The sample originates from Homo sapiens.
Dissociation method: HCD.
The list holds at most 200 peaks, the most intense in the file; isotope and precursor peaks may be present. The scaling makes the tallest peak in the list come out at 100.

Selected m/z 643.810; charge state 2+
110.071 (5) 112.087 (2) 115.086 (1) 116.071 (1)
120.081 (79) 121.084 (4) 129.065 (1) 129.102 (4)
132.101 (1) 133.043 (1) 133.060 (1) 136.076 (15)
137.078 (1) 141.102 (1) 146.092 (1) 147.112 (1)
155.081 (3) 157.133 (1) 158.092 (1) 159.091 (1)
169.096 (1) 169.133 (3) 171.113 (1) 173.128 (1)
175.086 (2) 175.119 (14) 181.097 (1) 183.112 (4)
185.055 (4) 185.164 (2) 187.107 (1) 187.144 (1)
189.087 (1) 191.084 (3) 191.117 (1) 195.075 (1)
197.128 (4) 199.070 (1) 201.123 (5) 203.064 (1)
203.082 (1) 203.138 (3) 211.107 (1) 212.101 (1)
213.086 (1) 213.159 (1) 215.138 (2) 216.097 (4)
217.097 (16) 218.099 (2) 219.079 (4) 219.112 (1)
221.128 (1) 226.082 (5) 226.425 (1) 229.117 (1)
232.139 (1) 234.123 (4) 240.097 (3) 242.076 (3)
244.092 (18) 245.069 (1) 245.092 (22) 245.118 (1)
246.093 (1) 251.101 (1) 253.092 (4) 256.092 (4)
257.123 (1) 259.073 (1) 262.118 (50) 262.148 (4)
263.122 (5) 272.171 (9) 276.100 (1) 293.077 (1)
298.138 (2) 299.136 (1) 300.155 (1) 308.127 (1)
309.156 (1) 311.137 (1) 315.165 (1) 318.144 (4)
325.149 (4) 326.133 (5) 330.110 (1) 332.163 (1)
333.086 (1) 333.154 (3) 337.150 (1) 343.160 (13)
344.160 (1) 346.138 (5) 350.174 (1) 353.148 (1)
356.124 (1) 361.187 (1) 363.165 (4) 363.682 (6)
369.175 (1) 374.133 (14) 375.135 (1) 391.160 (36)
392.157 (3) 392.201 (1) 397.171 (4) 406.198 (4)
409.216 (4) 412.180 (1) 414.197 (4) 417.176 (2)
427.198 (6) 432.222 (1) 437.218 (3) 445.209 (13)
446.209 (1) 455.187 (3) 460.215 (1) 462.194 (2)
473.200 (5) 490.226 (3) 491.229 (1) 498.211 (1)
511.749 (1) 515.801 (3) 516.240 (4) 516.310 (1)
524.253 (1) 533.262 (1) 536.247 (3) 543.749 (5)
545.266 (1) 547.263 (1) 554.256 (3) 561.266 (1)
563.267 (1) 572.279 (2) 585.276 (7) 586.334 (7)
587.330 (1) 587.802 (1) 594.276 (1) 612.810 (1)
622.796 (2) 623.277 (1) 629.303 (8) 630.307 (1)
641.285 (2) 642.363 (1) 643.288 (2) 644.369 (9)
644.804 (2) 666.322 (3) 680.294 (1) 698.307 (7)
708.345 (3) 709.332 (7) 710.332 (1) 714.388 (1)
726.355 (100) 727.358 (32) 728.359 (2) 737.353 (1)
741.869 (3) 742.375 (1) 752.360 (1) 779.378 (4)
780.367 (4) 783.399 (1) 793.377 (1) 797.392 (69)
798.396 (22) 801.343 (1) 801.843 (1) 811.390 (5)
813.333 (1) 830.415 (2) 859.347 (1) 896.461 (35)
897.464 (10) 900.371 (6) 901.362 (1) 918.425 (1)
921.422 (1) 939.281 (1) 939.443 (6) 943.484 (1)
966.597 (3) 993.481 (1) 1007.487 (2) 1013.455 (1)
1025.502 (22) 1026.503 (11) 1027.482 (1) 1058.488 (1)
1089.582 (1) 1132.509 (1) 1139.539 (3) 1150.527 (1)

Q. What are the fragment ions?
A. y6 = 726.355 | F immonium = 120.081 | y7 = 797.392 | b2 = 262.118 | b3 = 391.160 | y8 = 896.461 | y6 M+1 = 727.358 | b2-NH3 = 245.092 | y9 = 1025.502 | y7 M+1 = 798.396 | internal-NE = 244.092 | Y immonium = 136.076 | b3-NH3 = 374.133 | y1 = 175.119 | internal-NEV = 343.160 | y9 M+1 = 1026.503 | y8 M+1 = 897.464 | y5 = 629.303 | b7-NH3 = 698.307 | y6-NH3 = 709.332 | y6(2+) = 363.682 | internal-EV-CO = 201.123 | internal-NE-H2O = 226.082 | b4-NH3 = 473.200 | b2 M+1 = 263.122 | a2 = 234.123 | internal-NE-CO = 216.097 | F immonium M+1 = 121.084 | internal-NEV-H2O = 325.149 | y7-NH3 = 780.367 | y7-H2O = 779.378 | y3 = 409.216 | internal-NEVA = 414.197 | y2 = 262.148 | internal-PGY = 318.144 | a3 = 363.165 | b4 = 490.226 | y10 = 1139.539 | y6-H2O = 708.345 | internal-PG = 155.081 | R-NH3 immonium = 112.087 | y6 M+2 = 728.359 | y4 = 572.279 | y9-H2O = 1007.487 | b6-NH3 = 641.285 | internal-AP-CO = 141.102 | internal-EV = 229.117 | internal-NEV M+1 = 344.160 | b2-NH3 M+1 = 246.093 | internal-AP = 169.096 | y5 M+1 = 630.307 | b5 = 561.266 | y6-NH3 M+1 = 710.332 | b3-NH3 M+1 = 375.135 | internal-EVA = 300.155 | Y immonium M+1 = 137.078 | b4 M+1 = 491.229 | internal-YF = 311.137 | internal-EV-H2O = 211.107 | internal-VA = 171.113 | y1-NH3 = 158.092

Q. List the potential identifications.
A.
1) FNEVAPGYFSR: very high